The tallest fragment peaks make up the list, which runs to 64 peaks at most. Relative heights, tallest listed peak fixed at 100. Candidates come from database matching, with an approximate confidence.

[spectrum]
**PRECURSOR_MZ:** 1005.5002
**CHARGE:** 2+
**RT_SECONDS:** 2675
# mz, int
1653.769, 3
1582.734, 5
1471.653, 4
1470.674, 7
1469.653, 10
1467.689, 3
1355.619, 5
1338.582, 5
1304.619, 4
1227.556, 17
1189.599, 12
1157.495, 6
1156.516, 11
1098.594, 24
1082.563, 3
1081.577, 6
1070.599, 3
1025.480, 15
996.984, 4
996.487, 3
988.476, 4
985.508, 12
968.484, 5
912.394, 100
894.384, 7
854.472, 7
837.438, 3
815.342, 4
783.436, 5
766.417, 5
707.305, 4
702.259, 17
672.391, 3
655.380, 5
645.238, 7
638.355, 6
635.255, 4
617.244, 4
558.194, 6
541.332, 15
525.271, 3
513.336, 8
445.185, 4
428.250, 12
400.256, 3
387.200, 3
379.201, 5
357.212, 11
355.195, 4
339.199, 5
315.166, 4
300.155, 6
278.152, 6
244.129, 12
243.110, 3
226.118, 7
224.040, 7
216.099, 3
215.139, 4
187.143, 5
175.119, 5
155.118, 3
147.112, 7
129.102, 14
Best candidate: TISQLYDPEKGMFLPDR
Probability correct: 90%
Modified residues: none
Share of listed intensity explained: 8%
Measured neutral mass: 2008.986 Da
Order taken from the database: T1-I2, S3-L5, P8-L14, P15-D16
Peak labels:
175.119 y1 +R
387.200 y3 +PD
1189.599 y10
1304.619 y11 +D
1467.689 y12 +Y
215.139 b2 +TI
187.143 a2
996.487 precursor-H2O^2+
996.984 precursor-NH3^2+

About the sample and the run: Enzymatic digestion was performed using trypsin. Which instrument? Q Exactive HF.